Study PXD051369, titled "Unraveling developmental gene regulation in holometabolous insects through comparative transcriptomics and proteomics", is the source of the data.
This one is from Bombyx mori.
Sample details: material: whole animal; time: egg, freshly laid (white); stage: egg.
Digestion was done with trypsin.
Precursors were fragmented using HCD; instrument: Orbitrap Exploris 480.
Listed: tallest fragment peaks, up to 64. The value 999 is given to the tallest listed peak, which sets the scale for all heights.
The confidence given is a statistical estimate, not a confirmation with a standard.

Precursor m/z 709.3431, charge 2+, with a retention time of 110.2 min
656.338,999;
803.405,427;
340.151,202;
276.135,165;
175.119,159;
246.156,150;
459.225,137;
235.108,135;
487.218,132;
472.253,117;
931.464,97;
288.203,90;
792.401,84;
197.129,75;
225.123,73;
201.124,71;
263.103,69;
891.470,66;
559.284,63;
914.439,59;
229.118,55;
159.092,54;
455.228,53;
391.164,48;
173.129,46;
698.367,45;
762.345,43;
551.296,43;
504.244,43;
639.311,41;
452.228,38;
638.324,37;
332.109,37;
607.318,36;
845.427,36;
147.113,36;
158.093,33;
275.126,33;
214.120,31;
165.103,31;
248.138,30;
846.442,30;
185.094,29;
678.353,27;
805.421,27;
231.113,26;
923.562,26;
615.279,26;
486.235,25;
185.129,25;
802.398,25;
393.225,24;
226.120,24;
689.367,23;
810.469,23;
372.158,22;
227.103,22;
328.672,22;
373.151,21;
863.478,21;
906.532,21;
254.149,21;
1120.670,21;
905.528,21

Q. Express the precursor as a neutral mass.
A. 1416.672 Da, found by subtracting 1.00728 from the m/z and multiplying the difference by 2.

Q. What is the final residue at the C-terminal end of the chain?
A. It is arginine (R).

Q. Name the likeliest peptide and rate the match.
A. [-17.0265]-QLDFQFPSPEAR - 99%

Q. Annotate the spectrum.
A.
y1-NH3 158.093
y1 175.119
internal PS 185.094
a2 197.129
b2 225.123
internal PE 227.103
internal DF-CO 235.108
y2 246.156
internal FQ-CO 248.138
internal DF 263.103
internal FQ 276.135
y6++ 328.672
b3 340.151
internal DFQ 391.164
y4-NH3 455.228
a4 459.225
y4 472.253
b4 487.218
internal LDFQ 504.244
y5 559.284
b5 615.279
y6-H2O 638.324
y6-NH3 639.311
y6 656.338
b6 762.345
y7 803.405
y8-NH3 914.439
y8 931.464
Likely interfering peptide: IDLSKPGVIVNVVNAGFDLR [z=3] - b2 229.118, y2 288.203, y5 607.318, y6 678.353, y7 792.401, b8 810.469, y8 891.470, b9 923.562